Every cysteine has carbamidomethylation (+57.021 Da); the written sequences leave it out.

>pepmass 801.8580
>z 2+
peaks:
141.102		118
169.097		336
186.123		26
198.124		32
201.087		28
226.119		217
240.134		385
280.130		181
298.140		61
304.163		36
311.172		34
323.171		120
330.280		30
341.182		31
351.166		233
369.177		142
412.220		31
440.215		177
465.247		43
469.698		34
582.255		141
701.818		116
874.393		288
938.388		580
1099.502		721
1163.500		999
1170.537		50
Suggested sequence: EAPAAPQPSM[+15.9949]SSEER
Assignment confidence: fairly high
Not ruled out: none in contention
Mods: oxidation on M10
Elemental formula: C64H103N19O27S
Calculated monoisotopic mass: 1601.6992 Da
Matched intensity: 99%
Cleavages seen: 6 of 14
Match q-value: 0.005
Species: Mus musculus
Peak assignments:
int(AP-CO): 141.10
int(AP): 169.10
int(PQ-CO): 198.12
b2: 201.09
int(PQ): 226.12
int(APA): 240.13
b3-H2O: 280.13
b3: 298.14
y2: 304.16
int(APAA): 311.17
int(PQP): 323.17
a4: 341.18
b4-H2O: 351.17
b4: 369.18
a5: 412.22
b5: 440.22
int(PAAPQ): 465.25
y8++: 469.70
y10++: 582.26
y13++: 701.82
y8-CH4SO: 874.39
y8: 938.39
y10-CH4SO: 1099.50
y10: 1163.50
y11-CH4SO: 1170.54

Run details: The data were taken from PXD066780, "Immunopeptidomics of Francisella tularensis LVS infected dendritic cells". Enzyme: none (no digestion step). Instrument: Q Exactive.